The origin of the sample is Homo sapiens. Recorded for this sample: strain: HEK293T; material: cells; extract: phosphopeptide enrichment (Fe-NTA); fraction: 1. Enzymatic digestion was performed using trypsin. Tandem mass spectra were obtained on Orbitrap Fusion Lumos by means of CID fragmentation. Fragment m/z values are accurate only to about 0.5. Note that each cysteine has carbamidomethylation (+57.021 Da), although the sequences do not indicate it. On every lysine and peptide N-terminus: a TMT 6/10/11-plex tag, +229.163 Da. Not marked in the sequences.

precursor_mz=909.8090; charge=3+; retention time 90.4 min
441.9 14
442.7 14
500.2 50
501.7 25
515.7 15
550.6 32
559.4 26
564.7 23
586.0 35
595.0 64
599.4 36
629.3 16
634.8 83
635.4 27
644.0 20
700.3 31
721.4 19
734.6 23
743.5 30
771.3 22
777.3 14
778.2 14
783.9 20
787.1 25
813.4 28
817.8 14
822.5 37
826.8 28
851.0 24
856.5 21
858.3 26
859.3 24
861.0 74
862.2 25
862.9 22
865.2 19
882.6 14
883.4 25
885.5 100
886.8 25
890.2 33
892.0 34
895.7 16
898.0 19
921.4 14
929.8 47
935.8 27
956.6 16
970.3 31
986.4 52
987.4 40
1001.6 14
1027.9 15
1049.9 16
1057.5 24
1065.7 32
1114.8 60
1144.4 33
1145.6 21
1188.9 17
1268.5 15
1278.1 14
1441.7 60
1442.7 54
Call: KQS[+79.9663]VFSAPSLSAGASAAEPLDR
Confidence in the match: fairly confident
Other contenders: KQSVFS[+79.9663]APSLSAGASAAEPLDR, doubtful
Same sequence; the site is what is uncertain.
Modified residues: phosphorylation on S3
Monoisotopic mass: 2726.4046 Da
Intensity explained: 46%
Assigned peaks, taking the likeliest candidate:
441.9 14 ?
442.7 14 ?
500.2 50 y(4)
501.7 25 ?
515.7 15 b(5)-H3PO4++
550.6 32 ?
559.4 26 a(1) or b(6)-H3PO4++
564.7 23 b(5)++
586.0 35 ?
595.0 64 b(7)-H3PO4++
599.4 36 ?
629.3 16 y(5) or y(13)++
634.8 83 ?
635.4 27 ?
644.0 20 ?
700.3 31 y(6)
721.4 19 y(15)++
734.6 23 ?
743.5 30 b(10)-H3PO4++
771.3 22 y(7)
777.3 14 ?
778.2 14 ?
783.9 20 ?
787.1 25 b(11)-H3PO4++
813.4 28 ?
817.8 14 ?
822.5 37 b(12)-H3PO4++
826.8 28 b(11)-H2O++
851.0 24 b(13)-H3PO4++
856.5 21 ?
858.3 26 y(8)
859.3 24 ?
861.0 74 ?
862.2 25 ?
862.9 22 ?
865.2 19 ?
882.6 14 b(3)
883.4 25 ?
885.5 100 ?
886.8 25 ?
890.2 33 ?
892.0 34 ?
895.7 16 ?
898.0 19 ?
921.4 14 ?
929.8 47 ?
935.8 27 b(14)++
956.6 16 ?
970.3 31 ?
986.4 52 y(10)
987.4 40 y(10) iso1
1001.6 14 ?
1027.9 15 ?
1049.9 16 b(17)++
1057.5 24 y(11)
1065.7 32 b(18)-H3PO4++
1114.8 60 b(18)++
1144.4 33 y(12)
1145.6 21 y(12) iso1
1188.9 17 ?
1268.5 15 ?
1278.1 14 ?
1441.7 60 y(15)
1442.7 54 y(15) iso1